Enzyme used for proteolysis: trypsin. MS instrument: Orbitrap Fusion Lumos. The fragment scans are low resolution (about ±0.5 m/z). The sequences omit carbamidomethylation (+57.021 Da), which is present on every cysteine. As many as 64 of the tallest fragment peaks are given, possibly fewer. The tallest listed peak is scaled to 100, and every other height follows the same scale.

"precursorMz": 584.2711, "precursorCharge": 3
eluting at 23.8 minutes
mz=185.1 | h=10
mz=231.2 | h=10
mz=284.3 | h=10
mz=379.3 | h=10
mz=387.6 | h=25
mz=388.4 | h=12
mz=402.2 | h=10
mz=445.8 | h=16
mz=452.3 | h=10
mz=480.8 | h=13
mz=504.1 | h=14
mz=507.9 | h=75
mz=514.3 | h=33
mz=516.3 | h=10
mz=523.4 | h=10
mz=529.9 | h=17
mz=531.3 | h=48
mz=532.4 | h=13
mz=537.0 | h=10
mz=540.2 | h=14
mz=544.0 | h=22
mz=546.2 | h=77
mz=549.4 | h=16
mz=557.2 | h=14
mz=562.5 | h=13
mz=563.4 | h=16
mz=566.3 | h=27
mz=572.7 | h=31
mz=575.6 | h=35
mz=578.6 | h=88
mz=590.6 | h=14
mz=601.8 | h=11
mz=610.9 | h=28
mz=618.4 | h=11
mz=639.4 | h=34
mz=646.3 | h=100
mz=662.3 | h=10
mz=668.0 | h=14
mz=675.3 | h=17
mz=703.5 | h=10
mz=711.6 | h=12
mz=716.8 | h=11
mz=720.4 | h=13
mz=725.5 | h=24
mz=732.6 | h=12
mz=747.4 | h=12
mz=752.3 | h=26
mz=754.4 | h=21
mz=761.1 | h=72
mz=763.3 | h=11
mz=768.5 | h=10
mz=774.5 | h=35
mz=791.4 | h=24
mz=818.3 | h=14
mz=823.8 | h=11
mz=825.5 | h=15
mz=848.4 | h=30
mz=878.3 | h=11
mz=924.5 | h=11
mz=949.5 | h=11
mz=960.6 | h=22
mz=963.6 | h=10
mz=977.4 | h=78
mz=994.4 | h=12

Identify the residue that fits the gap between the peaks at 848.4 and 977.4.
The spacing of 129.0 matches glutamate (E), whose residue mass is 129.0.

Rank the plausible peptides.
  DDADRFAGEKDENLR | secure

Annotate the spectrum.
646.3: y5, 578.6: p-H2O³⁺, 977.4: b9, 546.2: y14³⁺, 761.1: y13²⁺, 531.3: y4, 774.5: y6, 514.3: y4-NH3, 848.4: b8, 610.9: b11²⁺, 725.5: y12²⁺, 791.4: b7, 960.6: y8, 675.3: b12²⁺, 668.0: y11²⁺, 720.4: b6, 532.4: y4 M+1, 732.6: b13²⁺, 601.8: b11-H2O²⁺, 231.2: b2, 402.2: y3, 516.3: y9²⁺, 452.3: y7²⁺